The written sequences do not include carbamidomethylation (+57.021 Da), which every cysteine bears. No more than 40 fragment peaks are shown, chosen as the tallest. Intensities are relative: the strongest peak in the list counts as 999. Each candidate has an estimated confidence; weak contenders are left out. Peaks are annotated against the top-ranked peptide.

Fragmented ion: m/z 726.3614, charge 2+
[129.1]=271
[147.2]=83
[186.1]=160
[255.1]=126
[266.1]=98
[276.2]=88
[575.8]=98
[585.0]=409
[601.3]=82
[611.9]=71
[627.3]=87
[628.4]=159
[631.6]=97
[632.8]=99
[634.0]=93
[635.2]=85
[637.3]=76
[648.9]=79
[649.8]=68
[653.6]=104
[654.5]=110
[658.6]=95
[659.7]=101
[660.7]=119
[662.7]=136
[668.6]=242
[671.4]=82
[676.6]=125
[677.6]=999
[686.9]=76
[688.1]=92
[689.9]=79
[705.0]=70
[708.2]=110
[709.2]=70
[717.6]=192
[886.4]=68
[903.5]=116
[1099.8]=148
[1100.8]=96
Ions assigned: y(1) +K = 147.2, y(2) +E = 276.2, y(5) +PVE = 601.3, y(8) +SKS = 903.5, y(10) +PV = 1099.8, b(2) +GK = 186.1, b(12)^2 = 653.6, y(1)-18 = 129.1, y(6)-17 = 671.4, y(8)-17 = 886.4, y(11)-98^2 = 585.0, y(12)-98^2 = 648.9, b(3)-98 = 255.1, prec-98^2 = 677.6, prec-18^2 = 717.6, y(10)+i = 1100.8
First choice: GKS[Phospho]PVSKSPVEEK (very strong, 99%)
Modified residues: phosphorylation on S3; Chemical formula: C59H103N16O24P; Precursor error: +0.9 ppm; Intensity explained: 56%; Precursor neutral mass: 1450.708 Da; Residues whose order the peaks leave open: G1-K2, P4-V5, S6-S8, P9-E11

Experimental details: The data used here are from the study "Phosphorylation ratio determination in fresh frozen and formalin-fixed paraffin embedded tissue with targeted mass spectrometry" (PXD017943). Derived from Homo sapiens. Experimental condition: material: fresh frozen brain tissue; clinical group: normal brain. The measurements were made on Orbitrap Fusion Lumos. MS2 resolution: low (0.5 m/z tolerance).